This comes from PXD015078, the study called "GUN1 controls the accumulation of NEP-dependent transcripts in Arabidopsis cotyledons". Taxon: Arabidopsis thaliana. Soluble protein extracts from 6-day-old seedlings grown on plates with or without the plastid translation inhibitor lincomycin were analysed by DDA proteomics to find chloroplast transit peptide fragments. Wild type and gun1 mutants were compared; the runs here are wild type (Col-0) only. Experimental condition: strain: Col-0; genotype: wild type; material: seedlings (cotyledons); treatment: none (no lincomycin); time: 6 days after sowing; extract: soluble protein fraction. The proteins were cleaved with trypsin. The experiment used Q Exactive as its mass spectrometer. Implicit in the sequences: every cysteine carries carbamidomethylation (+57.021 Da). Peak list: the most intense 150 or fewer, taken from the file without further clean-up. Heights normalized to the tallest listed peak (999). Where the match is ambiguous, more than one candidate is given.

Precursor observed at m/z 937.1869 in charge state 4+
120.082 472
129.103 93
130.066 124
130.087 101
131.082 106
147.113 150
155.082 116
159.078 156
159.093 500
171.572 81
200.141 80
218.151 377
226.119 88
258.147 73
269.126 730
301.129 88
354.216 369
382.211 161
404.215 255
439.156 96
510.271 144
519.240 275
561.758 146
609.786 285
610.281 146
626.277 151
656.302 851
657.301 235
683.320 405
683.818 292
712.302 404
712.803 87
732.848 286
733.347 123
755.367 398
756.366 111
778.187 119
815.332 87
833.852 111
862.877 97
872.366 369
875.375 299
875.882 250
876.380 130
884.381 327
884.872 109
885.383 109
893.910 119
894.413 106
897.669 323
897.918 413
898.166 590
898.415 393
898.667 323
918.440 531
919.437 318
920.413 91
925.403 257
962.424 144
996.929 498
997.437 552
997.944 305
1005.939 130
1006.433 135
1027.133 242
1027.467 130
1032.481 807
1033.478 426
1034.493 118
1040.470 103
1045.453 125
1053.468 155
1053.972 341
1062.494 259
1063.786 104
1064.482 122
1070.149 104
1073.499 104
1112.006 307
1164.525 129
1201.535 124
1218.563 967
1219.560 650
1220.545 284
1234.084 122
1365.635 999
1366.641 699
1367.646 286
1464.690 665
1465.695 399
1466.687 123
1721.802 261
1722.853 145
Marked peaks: 1365.64 = y11, 1218.56 = y10, 656.30 = y6, 1032.48 = y9, 269.13 = int. PGN, 1366.64 = y11 13C, 1464.69 = y12, 1219.56 = y10 13C, 898.17 = y32++++ 13C2, 918.44 = y8, 159.09 = Imm-W, 120.08 = Imm-F, 1033.48 = y9 13C, 897.92 = y32++++ 13C, 683.32 = y11++, 1465.70 = y12 13C, 755.37 = b8, 898.42 = y32++++ 13C3, 218.15 = y2, 884.38 = b16++, 897.67 = y32++++, 919.44 = y8 13C, 875.38 = b16-H2O++, 683.82 = y11++ 13C, 732.85 = y12++, 1367.65 = y11 13C2, 609.79 = y10++, 519.24 = y5, 1721.80 = y15, 404.22 = y4, 875.88 = b16-H2O++ 13C, 657.30 = y6 13C, 382.21 = int. PGNI, 159.08 = b2, 147.11 = y1, 510.27 = int. PGNIQ, 876.38 = b16-H2O++ 13C2, 1201.54 = y10-NH3, 733.35 = y12++ 13C, 1466.69 = y12 13C2, 155.08 = int. PG, 756.37 = b8 13C, 131.08 = a2, 130.09 = y1-NH3, 439.16 = int. HEGD, 129.10 = y1-H2O, 301.13 = int. WN, 200.14 = y2-H2O, 258.15 = int. GTV
Interpretation: ASPGNIQSCDLHEGDWGTVGSIVFWNYVHDGEAK
Certainty: very likely
PTMs: only the fixed ones; Chemical formula: C165H237N45O54S; Calculated monoisotopic mass: 3744.6903 Da; Precursor mass error: +7.5 ppm; Intensity explained: 68%; Bond coverage: 14 of 33; Measured neutral mass: 3744.718 Da